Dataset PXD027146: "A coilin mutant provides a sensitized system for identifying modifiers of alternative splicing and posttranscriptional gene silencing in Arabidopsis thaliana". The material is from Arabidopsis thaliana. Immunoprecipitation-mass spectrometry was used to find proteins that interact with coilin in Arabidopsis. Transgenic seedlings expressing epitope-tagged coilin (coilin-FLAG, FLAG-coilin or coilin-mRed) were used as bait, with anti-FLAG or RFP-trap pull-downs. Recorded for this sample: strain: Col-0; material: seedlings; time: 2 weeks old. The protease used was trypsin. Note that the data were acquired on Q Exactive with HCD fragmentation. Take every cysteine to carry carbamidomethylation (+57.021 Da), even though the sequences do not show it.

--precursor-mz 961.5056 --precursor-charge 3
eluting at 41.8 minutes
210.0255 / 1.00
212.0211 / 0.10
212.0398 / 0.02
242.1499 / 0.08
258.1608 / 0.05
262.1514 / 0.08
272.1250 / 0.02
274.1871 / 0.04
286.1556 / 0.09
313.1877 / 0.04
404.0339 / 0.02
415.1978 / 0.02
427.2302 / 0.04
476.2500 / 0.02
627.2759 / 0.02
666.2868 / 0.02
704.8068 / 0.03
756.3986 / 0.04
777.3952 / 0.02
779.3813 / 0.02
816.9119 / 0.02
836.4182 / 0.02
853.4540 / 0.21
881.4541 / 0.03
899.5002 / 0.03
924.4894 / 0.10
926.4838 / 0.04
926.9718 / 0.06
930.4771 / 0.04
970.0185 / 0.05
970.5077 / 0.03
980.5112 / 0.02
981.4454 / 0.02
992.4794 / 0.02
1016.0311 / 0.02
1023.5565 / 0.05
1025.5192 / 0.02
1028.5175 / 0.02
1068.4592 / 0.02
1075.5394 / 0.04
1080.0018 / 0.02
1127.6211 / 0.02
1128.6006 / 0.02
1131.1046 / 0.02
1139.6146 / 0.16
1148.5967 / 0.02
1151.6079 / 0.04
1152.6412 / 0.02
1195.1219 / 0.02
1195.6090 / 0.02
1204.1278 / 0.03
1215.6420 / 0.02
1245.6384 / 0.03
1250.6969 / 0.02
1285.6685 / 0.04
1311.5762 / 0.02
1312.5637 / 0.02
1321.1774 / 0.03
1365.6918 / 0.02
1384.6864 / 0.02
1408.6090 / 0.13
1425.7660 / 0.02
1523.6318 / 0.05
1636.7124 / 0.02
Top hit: AAVAYEPNKPLVIEDVQVAPPQAGEVR, carrying a sodium ion in place of a proton (+21.982 Da) at an undetermined site
Match confidence: 90%
Not ruled out: none found
Interpreted peaks:
m/z 274.19: y2
m/z 756.40: y7
m/z 853.45: y8
m/z 427.23: y8^2
m/z 924.49: y9
m/z 1023.56: y10
m/z 1151.61: y11
m/z 1250.70: y12
m/z 1365.69: y13
m/z 970.02: y18^2
m/z 1139.61: y21^2
m/z 1204.13: y22^2
m/z 1285.67: y23^2
m/z 1321.18: y24^2
m/z 242.15: b3
m/z 313.19: b4
m/z 476.25: b5
m/z 816.91: b15^2
m/z 930.48: b17^2
m/z 836.42: y8-NH3
m/z 1131.10: y21-NH3^2
m/z 1195.12: y22-H2O^2
m/z 1195.61: y22-NH3^2
m/z 926.48: b9-H2O